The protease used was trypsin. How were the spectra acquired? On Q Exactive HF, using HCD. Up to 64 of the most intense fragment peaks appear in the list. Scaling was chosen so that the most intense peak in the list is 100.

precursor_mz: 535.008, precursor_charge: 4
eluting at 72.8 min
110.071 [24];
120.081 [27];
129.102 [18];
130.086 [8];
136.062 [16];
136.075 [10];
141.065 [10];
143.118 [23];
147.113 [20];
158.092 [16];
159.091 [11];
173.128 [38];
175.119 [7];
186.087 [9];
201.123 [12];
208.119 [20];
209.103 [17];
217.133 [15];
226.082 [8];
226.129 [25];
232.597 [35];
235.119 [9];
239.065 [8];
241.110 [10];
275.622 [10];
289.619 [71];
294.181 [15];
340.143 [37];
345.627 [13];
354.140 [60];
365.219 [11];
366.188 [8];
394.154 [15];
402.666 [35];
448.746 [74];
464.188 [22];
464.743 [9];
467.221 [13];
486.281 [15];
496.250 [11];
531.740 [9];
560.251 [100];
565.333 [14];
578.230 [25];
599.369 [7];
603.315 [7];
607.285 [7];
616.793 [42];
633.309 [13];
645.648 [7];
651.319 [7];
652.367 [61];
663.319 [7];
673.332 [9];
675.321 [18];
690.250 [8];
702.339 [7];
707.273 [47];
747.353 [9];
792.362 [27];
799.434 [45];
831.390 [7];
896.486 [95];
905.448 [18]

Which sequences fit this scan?
NAPHTAAELLGEWNHAYSR 99%

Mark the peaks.
110.071 imm H | 136.075 imm Y | 158.092 a2 | 159.091 imm W | 175.119 y1 | 186.087 b2 | 467.221 y7++ | 496.250 y4 | 531.740 y8++ | 560.251 y9++ | 607.285 PHTAAE internal | 616.793 y10++ | 633.309 y5 | 651.319 y17+++ | 663.319 b7 | 673.332 y11++ | 747.353 y6 | 792.362 b8 | 905.448 b9

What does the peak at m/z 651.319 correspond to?
The m/z 651.319 peak is y17+++, meaning the last 17 residues (PHTAAELLGEWNHAYSR), charge 3+.